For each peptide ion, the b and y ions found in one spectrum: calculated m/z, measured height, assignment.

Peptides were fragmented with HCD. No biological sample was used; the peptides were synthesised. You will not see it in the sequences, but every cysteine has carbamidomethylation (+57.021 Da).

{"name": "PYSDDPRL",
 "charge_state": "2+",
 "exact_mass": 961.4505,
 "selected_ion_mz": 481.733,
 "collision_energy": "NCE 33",
 "mz": [865.405, 702.342, 578.209, 463.182, 385.256, 261.123, 132.102],
 "intensity": [20, 10, 30, 60, 999, 30, 20],
 "assignment": ["y7+", "y6+", "b5+", "b4+", "y3+", "b2+", "y1+"]}

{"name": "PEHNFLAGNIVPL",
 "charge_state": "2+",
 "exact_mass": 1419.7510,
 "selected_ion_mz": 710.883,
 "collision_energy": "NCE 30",
 "mz": [1192.611, 1093.542, 980.458, 866.416, 809.394, 738.357, 625.273, 547.275, 490.733, 478.204, 405.201, 328.223, 229.155],
 "intensity": [310, 260, 270, 40, 80, 80, 60, 130, 250, 20, 20, 150, 999],
 "assignment": ["b11+", "b10+", "b9+", "b8+", "b7+", "b6+", "b5+", "b10++", "b9++", "b4+", "b7++", "y3+", "y2+"]}

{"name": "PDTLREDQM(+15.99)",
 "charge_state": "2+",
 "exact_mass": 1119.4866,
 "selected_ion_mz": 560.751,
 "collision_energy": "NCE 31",
 "mz": [1023.441, 955.448, 908.414, 827.389, 807.367, 694.282, 583.320, 478.228, 414.198, 314.135, 294.112, 213.087, 166.053],
 "intensity": [999, 708, 958, 874, 333, 333, 125, 416, 500, 250, 166, 916, 958],
 "assignment": ["y8+", "b8+", "y7+", "b7+", "y6+", "y5+", "b5+", "b8++", "b7++", "b3+", "y2+", "b2+", "y1+"]}

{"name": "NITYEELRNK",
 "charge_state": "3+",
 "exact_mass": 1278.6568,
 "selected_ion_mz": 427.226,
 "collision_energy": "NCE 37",
 "mz": [1052.537, 951.489, 788.426, 659.383, 530.341, 526.772, 510.261, 476.248, 417.257, 394.717, 330.195, 329.182, 265.674, 261.156, 228.134, 147.113],
 "intensity": [30, 140, 999, 599, 500, 60, 40, 200, 180, 120, 60, 10, 110, 100, 90, 120],
 "assignment": ["y8+", "y7+", "y6+", "y5+", "y4+", "y8++", "b8++", "y7++", "y3+", "y6++", "y5++", "b3+", "y4++", "y2+", "b2+", "y1+"]}

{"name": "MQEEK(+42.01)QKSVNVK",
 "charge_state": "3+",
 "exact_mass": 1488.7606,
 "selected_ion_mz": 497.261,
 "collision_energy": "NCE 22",
 "mz": [679.867, 622.801, 615.838, 551.317, 546.325, 486.795, 389.149, 260.106, 147.113],
 "intensity": [470, 10, 999, 100, 30, 50, 20, 230, 20],
 "assignment": ["y11++", "b10++", "y10++", "y9++", "y5+", "y8++", "b3+", "b2+", "y1+"]}

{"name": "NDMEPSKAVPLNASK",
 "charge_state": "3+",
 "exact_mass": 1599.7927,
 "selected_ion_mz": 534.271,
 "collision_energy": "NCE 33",
 "mz": [1111.647, 1014.594, 972.445, 927.562, 873.377, 802.340, 799.467, 743.882, 728.430, 686.369, 629.362, 620.848, 556.327, 532.309, 507.801, 490.160, 464.285, 419.225, 361.118, 315.184, 305.182, 234.145, 230.077, 147.113],
 "intensity": [40, 30, 10, 30, 110, 20, 150, 60, 120, 50, 999, 20, 280, 90, 30, 40, 40, 160, 70, 200, 70, 80, 220, 80],
 "assignment": ["y11+", "y10+", "b9+", "y9+", "b8+", "b7+", "y8+", "y14++", "y7+", "y13++", "y6+", "y12++", "y11++", "y5+", "y10++", "b4+", "y9++", "y4+", "b3+", "y6++", "y3+", "y2+", "b2+", "y1+"]}

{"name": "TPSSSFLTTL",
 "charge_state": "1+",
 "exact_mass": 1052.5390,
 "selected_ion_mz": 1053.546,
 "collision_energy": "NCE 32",
 "mz": [952.499, 821.404, 720.356, 607.272, 460.204, 373.172, 334.197, 286.140, 233.150, 199.108],
 "intensity": [624, 500, 999, 500, 375, 359, 187, 328, 156, 281],
 "assignment": ["y9+", "b8+", "b7+", "b6+", "b5+", "b4+", "y3+", "b3+", "y2+", "b2+"]}

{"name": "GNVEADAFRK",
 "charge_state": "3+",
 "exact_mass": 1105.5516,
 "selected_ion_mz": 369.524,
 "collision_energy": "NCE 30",
 "mz": [836.426, 707.383, 636.346, 521.319, 468.251, 450.282, 418.717, 354.195, 318.677, 303.214, 271.140, 261.163, 225.645, 172.072, 147.113],
 "intensity": [306, 866, 893, 999, 120, 599, 253, 706, 519, 213, 27, 719, 27, 666, 146],
 "assignment": ["y7+", "y6+", "y5+", "y4+", "y8++", "y3+", "y7++", "y6++", "y5++", "y2+", "b3+", "y4++", "y3++", "b2+", "y1+"]}

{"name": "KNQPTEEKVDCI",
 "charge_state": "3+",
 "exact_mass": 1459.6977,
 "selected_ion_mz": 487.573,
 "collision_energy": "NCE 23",
 "mz": [892.408, 827.389, 763.365, 698.347, 665.309, 634.323, 585.293, 569.304, 545.758, 527.780, 506.228, 478.246, 468.257, 446.708, 414.198, 407.159, 371.204, 349.677, 292.133, 285.156, 243.145, 132.102],
 "intensity": [160, 90, 130, 80, 999, 70, 370, 100, 90, 60, 20, 60, 40, 10, 20, 20, 310, 10, 80, 260, 30, 280],
 "assignment": ["y7+", "b7+", "y6+", "b6+", "b11++", "y5+", "b10++", "b5+", "y9++", "b9++", "y4+", "b8++", "b4+", "y7++", "b7++", "y3+", "b3+", "b6++", "y2+", "b5++", "b2+", "y1+"]}

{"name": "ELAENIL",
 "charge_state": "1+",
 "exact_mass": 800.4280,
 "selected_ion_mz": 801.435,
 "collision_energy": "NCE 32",
 "mz": [670.341, 557.257, 443.214, 314.171, 243.134],
 "intensity": [390, 749, 559, 959, 999],
 "assignment": ["b6+", "b5+", "b4+", "b3+", "b2+"]}

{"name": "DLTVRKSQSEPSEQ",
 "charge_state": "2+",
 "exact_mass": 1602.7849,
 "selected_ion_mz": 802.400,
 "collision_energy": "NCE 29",
 "mz": [1457.723, 1375.681, 1328.680, 1175.565, 1144.596, 1019.464, 1015.553, 928.521, 891.369, 804.337, 800.462, 744.886, 729.365, 713.430, 688.344, 676.278, 664.844, 637.820, 621.328, 589.246, 585.336, 572.801, 460.204, 363.151, 330.166, 276.119, 229.118, 147.076],
 "intensity": [10, 10, 20, 30, 769, 30, 70, 110, 10, 10, 50, 150, 480, 90, 70, 20, 140, 20, 130, 30, 60, 80, 999, 60, 50, 70, 60, 120],
 "assignment": ["b13+", "y12+", "b12+", "y10+", "b10+", "y9+", "b9+", "b8+", "y8+", "y7+", "b7+", "y13++", "b13++", "b6+", "y12++", "y6+", "b12++", "y11++", "b11++", "y5+", "b5+", "b10++", "y4+", "y3+", "b3+", "y2+", "b2+", "y1+"]}

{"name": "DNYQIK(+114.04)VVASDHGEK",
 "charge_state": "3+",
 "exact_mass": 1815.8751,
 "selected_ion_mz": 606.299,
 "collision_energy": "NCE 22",
 "mz": [1074.558, 975.489, 941.469, 876.421, 842.400, 835.892, 794.410, 743.332, 712.878, 672.295, 648.849, 634.283, 592.307, 585.263, 537.783, 521.199, 488.248, 471.238, 470.236, 438.714, 421.704, 393.140, 372.170, 336.651, 230.077, 147.113],
 "intensity": [70, 240, 230, 150, 480, 100, 999, 779, 450, 350, 370, 240, 420, 100, 120, 190, 80, 120, 90, 130, 270, 130, 120, 60, 509, 110],
 "assignment": ["b8+", "b7+", "y9+", "b6+", "y8+", "b14++", "y13++", "y7+", "y12++", "y6+", "y11++", "b5+", "y10++", "y5+", "b8++", "b4+", "b7++", "y9++", "y4+", "b6++", "y8++", "b3+", "y7++", "y6++", "b2+", "y1+"]}

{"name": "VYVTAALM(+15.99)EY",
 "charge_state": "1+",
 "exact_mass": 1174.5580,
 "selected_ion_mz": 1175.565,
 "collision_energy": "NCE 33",
 "mz": [865.449, 718.413, 713.317, 642.280, 605.329, 571.243, 534.292, 463.255, 458.159, 362.207, 311.124, 263.139, 182.081],
 "intensity": [30, 160, 30, 40, 589, 150, 280, 160, 639, 250, 70, 999, 50],
 "assignment": ["b8+", "b7+", "y6+", "y5+", "b6+", "y4+", "b5+", "b4+", "y3+", "b3+", "y2+", "b2+", "y1+"]}

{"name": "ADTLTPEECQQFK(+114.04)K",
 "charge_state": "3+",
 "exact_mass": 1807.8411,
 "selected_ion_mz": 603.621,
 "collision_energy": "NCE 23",
 "mz": [1307.605, 1081.510, 952.467, 869.409, 811.896, 792.436, 761.372, 704.830, 664.378, 654.306, 536.319, 502.251, 476.737, 401.203, 389.251, 288.119, 187.071, 147.113],
 "intensity": [40, 20, 20, 50, 280, 20, 130, 809, 60, 999, 60, 90, 20, 30, 20, 140, 110, 40],
 "assignment": ["y9+", "y7+", "y6+", "y13++", "y12++", "y5+", "y11++", "y10++", "y4+", "y9++", "y3+", "b5+", "y6++", "b4+", "y2+", "b3+", "b2+", "y1+"]}